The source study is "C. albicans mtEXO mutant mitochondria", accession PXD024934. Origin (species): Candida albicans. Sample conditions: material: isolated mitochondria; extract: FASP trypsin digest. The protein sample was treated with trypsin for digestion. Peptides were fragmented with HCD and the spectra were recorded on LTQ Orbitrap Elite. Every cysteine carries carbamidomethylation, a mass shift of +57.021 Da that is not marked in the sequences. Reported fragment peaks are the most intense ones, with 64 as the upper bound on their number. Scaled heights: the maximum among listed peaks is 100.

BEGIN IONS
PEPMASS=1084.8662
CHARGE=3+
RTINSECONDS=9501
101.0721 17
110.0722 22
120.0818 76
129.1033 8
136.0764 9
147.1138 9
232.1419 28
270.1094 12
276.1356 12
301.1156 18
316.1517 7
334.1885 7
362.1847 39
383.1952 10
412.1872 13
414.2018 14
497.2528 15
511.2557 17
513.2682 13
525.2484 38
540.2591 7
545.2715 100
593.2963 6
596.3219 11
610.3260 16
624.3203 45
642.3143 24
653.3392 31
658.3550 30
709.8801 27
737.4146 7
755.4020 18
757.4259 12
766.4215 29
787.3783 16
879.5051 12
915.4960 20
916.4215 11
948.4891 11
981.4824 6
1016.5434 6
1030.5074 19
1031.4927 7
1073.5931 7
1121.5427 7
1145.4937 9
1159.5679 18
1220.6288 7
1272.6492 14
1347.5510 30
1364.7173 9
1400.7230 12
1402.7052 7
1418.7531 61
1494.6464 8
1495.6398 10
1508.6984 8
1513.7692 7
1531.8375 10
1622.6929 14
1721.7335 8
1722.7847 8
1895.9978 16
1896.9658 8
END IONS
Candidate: (pyro)-QLHYVYENDSDFQVIPTFGHLITFNSGK
Confidence in the match: secure, 99%
Matched intensity: 56% | Cleavages seen: 18 of 27 | Source protein: Peroxisomal hydratase-dehydrogenase-epimerase (FOX2, A0A1D8PJ13) | Protein positions: 653-680
Labelled peaks:
120.0818: imm(F)
1418.7531: y13
624.3203: b5
362.1847: b3
525.2484: b4
653.3392: y6
1347.5510: b11
766.4215: y7
709.8801: y13^2
110.0722: imm(H)
101.0721: imm(Q)
787.3783: b6
497.2528: a4
1622.6929: b13
1400.7230: y13-H2O
276.1356: internal FQ
757.4259: y14-H2O^2
879.5051: y8
916.4215: b7
596.3219: a5
1531.8375: y14
1495.6398: b12 iso1
136.0764: imm(Y)
1145.4937: b9
147.1138: y1
129.1033: y1-H2O
1494.6464: b12
1721.7335: b14
1073.5931: y10
1220.6288: y11
540.2591: internal PTFGH
334.1885: a3
1016.5434: y9